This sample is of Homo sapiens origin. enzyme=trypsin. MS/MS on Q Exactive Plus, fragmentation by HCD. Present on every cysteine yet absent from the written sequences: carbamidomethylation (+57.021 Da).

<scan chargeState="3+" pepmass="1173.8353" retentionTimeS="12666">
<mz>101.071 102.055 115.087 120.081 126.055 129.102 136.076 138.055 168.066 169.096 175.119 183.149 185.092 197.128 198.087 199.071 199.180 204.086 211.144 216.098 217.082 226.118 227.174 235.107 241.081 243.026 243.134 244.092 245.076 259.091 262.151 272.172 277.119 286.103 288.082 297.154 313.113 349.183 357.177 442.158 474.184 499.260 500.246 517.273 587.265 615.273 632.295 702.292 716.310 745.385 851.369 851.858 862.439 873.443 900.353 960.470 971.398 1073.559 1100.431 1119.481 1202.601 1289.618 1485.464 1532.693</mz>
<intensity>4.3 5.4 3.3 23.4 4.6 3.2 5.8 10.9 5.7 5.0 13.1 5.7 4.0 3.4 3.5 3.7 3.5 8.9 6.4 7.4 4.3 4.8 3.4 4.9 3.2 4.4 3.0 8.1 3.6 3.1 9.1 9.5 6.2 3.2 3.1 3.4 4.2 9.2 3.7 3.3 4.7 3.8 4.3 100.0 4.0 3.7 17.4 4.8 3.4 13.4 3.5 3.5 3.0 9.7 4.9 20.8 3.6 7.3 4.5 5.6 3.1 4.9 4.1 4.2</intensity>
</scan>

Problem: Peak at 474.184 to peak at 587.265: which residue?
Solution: Difference 113.081, in line with leucine or isoleucine (L/I) (residue mass 113.084).

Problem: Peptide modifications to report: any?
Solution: Yes, it has phosphorylation on T8.

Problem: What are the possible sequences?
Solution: SPSSDLDT[+79.9663]DAEGDDFELLDQSELSQLDPASSR
How sure: 0.95
Competing matches: none

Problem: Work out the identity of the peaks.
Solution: 517.27 [y5]; 120.08 [immonium F]; 960.47 [y9]; 632.30 [y6]; 745.39 [y7]; 175.12 [y1]; 873.44 [y8]; 349.18 [y3]; 262.15 [y2]; 244.09 [internal DQ]; 216.10 [internal QS]; 1073.56 [y10]; 277.12 [internal FE]; 102.06 [immonium E]; 169.10 [internal PA]; 900.35 [b9-H3PO4]; 1289.62 [y12]; 702.29 [b7]; 474.18 [b5]; 1100.43 [b11-H3PO4]; 101.07 [immonium Q]; 217.08 [internal SE]; 500.25 [y5-NH3]; 185.09 [b2]; 587.27 [b6]; 499.26 [y5-H2O]; 615.27 [y6-NH3]; 357.18 [internal LDQ]; 199.07 [internal SE-H2O]; 971.40 [b10-H3PO4]; 199.18 [internal LL-CO]; 198.09 [internal QS-H2O]; 227.17 [internal LL]; 288.08 [internal GDD]; 1202.60 [y11]; 243.13 [internal EL]